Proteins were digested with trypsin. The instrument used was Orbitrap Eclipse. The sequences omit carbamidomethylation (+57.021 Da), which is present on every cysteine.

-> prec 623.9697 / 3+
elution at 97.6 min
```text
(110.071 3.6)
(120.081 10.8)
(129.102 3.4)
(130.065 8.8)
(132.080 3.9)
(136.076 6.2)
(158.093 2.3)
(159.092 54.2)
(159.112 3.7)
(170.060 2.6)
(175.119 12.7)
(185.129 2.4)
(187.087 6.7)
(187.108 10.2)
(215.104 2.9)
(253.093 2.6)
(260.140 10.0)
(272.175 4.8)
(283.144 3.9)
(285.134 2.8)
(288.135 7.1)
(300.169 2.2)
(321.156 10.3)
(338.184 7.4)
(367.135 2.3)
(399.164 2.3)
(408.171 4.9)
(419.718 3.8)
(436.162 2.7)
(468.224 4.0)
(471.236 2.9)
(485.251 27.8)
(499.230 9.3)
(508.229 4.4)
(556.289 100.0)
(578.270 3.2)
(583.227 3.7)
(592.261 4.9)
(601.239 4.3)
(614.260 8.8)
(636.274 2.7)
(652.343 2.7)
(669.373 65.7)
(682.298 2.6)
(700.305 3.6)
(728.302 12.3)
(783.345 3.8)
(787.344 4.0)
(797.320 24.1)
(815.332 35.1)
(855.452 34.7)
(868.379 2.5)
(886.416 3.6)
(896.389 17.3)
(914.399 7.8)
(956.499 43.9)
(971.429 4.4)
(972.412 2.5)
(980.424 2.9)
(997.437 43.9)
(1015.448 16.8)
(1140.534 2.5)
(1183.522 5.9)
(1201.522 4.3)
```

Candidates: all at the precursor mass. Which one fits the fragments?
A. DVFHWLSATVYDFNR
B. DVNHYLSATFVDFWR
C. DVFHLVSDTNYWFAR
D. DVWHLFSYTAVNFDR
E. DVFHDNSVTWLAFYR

E, sequence DVFHDNSVTWLAFYR. How many b and y ions does each candidate match? 3 for A, 2 for B, 3 for C, 2 for D and 17 for E.

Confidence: almost certain
Fragment assignments:
175.119  y1
338.184  y2
485.251  y3
556.289  y4
669.373  y5
855.452  y6
956.499  y7
215.104  b2
499.230  b4
614.260  b5
728.302  b6
815.332  b7
408.171  b7 2+
914.399  b8
1015.448  b9
508.229  b9 2+
1201.522  b10
158.093  y1-NH3
321.156  y2-NH3
468.224  y3-NH3
652.343  y5-NH3
419.718  y6-NH3 2+
797.320  b7-H2O
399.164  b7-H2O 2+
896.389  b8-H2O
997.437  b9-H2O
1183.522  b10-H2O
592.261  b10-H2O 2+
187.108  a2
471.236  a4
700.305  a6
185.129  internal-LA
253.093  internal-HD
260.140  internal-TW-CO
272.175  internal-WL-CO
285.134  internal-FH
288.135  internal-TW
300.169  internal-WL
367.135  internal-HDN
110.071  immonium H
120.081  immonium F
136.076  immonium Y
159.092  immonium W